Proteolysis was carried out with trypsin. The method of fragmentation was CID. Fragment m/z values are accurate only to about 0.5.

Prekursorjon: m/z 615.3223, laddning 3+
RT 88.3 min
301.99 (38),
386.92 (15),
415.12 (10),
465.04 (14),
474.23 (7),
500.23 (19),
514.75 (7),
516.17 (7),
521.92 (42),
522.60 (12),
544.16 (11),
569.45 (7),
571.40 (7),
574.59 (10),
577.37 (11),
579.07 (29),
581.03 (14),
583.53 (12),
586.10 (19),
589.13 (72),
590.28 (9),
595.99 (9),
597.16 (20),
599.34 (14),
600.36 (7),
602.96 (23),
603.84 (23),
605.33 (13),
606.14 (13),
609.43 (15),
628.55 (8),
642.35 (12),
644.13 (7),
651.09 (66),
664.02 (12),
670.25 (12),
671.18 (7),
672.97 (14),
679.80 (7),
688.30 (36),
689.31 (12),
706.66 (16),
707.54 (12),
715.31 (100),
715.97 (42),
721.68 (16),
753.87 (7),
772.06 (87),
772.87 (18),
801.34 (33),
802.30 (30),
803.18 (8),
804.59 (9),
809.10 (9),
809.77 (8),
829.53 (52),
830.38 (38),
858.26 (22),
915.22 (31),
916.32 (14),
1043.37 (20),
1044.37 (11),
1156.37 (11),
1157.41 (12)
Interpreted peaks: 688.30 -> y6, 801.34 -> y7, 772.06 -> y14^2, 301.99 -> b3, 415.12 -> b8^2, 1043.37 -> b10, 521.92 -> b10^2, 1156.37 -> b11, 670.25 -> y6-H2O, 609.43 -> precursor-H2O^3, 689.31 -> y6 isotope, 1044.37 -> b10 isotope
Rank 1: GDEGTQQLLTLQSQVAR [probable, 90%]
PTMs: none; Chemical formula: C76H130N24O29; Share of listed intensity explained: 25%; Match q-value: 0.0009; Observed mass: 1842.945 Da; Stretches of unproven order: G1-E3, G4-L8, L9-T10, Q12-R17